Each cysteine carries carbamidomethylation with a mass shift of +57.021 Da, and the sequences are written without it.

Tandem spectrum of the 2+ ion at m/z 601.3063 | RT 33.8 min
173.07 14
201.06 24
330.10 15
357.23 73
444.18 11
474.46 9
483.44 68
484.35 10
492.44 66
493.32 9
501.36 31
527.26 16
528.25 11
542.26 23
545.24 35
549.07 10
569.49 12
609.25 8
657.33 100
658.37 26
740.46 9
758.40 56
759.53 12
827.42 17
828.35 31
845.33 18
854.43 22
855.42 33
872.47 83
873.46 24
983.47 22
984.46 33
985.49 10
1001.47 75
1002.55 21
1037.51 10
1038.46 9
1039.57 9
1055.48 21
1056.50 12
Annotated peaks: y6 657.33; y8 872.47; y9 1001.47; y3 357.23; y7 758.40; b5 545.24; y8-17 855.42; y9-17 984.46; b8-17 828.35; y9(2+) 501.36; y6 13C 658.37; b2 201.06; y8 13C 873.46; y5 542.26; y9-18 983.47; y8-18 854.43; b10 1055.48; y9 13C 1002.55; b8 845.33; b8-18 827.42; b5-18 527.26; b3 330.10; a2 173.07; y7 13C 759.53; b10 13C 1056.50; b4 444.18; b10-18 1037.51; y9-17 13C 985.49; y7-18 740.46
Rank 1: SLENTN[Deamidated]GQPIK, firm, 99%
Molecular formula: C50H84N14O20
Theoretical neutral mass: 1200.5986 Da
Intensity explained: 80%
Backbone bonds with an ion: 7 of 10
From protein: Translation initiation factor IF-2 (infB, Q5ZZV6)
Position in protein: 330-340
Observed mass: 1200.598 Da

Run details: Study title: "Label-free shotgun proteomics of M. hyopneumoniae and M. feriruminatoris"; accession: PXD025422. Species listed for the study: Mesomycoplasma hyopneumoniae 232 and Mycoplasma feriruminatoris. The sample was digested using trypsin. The peptide ions were fragmented by CID; the mass spectrometer was LTQ Orbitrap Velos. Fragment tolerance: 0.5 m/z.